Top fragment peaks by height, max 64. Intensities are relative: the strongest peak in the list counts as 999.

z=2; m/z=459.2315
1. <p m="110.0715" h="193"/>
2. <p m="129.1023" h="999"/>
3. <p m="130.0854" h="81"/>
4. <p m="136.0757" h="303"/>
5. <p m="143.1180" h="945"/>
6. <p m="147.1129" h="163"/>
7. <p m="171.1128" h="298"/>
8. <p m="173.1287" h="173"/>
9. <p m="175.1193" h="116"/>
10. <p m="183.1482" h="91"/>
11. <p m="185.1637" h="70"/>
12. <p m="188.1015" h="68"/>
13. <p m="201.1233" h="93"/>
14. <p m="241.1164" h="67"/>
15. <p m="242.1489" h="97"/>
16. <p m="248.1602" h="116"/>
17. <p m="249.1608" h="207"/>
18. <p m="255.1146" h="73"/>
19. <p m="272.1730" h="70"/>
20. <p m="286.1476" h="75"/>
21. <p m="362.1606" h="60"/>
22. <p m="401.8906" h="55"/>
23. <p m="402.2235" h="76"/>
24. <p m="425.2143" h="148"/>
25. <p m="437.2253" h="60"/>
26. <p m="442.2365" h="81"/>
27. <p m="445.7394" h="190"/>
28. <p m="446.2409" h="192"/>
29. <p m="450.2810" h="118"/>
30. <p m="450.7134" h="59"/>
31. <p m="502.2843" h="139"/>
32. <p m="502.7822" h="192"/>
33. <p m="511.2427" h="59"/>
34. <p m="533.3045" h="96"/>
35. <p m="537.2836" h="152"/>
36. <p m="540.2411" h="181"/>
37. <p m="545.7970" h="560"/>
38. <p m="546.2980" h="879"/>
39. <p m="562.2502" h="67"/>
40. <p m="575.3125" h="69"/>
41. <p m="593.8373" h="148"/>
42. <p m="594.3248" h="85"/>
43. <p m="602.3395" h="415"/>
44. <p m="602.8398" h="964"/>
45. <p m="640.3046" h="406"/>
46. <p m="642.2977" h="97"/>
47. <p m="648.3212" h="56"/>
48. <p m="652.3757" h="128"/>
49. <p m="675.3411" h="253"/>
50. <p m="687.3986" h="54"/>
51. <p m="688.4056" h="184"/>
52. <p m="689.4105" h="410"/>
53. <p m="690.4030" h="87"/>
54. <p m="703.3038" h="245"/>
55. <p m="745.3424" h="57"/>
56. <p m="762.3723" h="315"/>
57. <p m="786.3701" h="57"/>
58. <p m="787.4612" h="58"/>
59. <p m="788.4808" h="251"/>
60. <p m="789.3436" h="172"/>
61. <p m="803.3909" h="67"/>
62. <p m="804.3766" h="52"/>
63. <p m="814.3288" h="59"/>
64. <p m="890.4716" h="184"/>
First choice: KFMSNYK
ID confidence: probable
Next best: none close
Formula: C42H64N10O11S
Theoretical neutral mass: 916.4477 Da
Matched intensity: 14%
Precursor neutral mass: 916.448 Da
Order not shown by the fragments: K1-F2, S4-Y6
Explained peaks:
y1-H2O 129.1023
imm Y 136.0757
y1 147.1129
y5 642.2977
y1-NH3 130.0854
prec-NH3++ 450.7134
y4 511.2427

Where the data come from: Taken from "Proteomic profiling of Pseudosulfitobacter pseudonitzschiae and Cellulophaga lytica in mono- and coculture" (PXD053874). Organisms in this study: Cellulophaga lytica and Pseudosulfitobacter pseudonitzschiae. Sample details: material: cells from agar colonies; medium: RMAR agar (1.2% agar). Proteolysis was carried out with trypsin. Acquired on Orbitrap Exploris 480 with HCD.